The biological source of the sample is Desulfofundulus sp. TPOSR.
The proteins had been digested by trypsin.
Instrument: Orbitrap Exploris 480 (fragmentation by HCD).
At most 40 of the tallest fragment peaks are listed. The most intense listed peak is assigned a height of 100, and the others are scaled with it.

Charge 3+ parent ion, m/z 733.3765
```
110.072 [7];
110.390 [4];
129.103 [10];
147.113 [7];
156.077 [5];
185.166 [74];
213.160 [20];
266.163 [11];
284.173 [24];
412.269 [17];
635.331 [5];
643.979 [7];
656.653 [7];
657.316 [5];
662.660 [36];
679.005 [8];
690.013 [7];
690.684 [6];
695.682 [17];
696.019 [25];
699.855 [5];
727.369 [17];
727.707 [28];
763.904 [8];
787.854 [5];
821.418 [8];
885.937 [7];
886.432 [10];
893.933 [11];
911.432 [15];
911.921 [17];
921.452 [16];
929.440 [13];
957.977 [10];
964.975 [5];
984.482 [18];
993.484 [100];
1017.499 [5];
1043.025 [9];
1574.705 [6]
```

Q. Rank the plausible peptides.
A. LVGSAEDKEGREDVSVDKHK - 0.99

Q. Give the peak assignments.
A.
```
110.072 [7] imm(H);
110.390 [4] unknown;
129.103 [10] y1-H2O;
147.113 [7] y1;
156.077 [5] unknown;
185.166 [74] a2;
213.160 [20] b2;
266.163 [11] y2-H2O;
284.173 [24] y2;
412.269 [17] y3;
635.331 [5] y11(2+);
643.979 [7] unknown;
656.653 [7] unknown;
657.316 [5] unknown;
662.660 [36] y18(3+);
679.005 [8] unknown;
690.013 [7] unknown;
690.684 [6] unknown;
695.682 [17] y19(3+);
696.019 [25] y19(3+) iso1;
699.855 [5] y12(2+);
727.369 [17] precursor-H2O(3+);
727.707 [28] precursor-NH3(3+);
763.904 [8] y13(2+);
787.854 [5] unknown;
821.418 [8] y14(2+);
885.937 [7] y15(2+);
886.432 [10] y15(2+) iso1;
893.933 [11] b17(2+);
911.432 [15] unknown;
911.921 [17] unknown;
921.452 [16] y16(2+);
929.440 [13] unknown;
957.977 [10] b18(2+);
964.975 [5] y17(2+);
984.482 [18] y18-H2O(2+);
993.484 [100] y18(2+);
1017.499 [5] b19-H2O(2+);
1043.025 [9] y19(2+);
1574.705 [6] unknown
```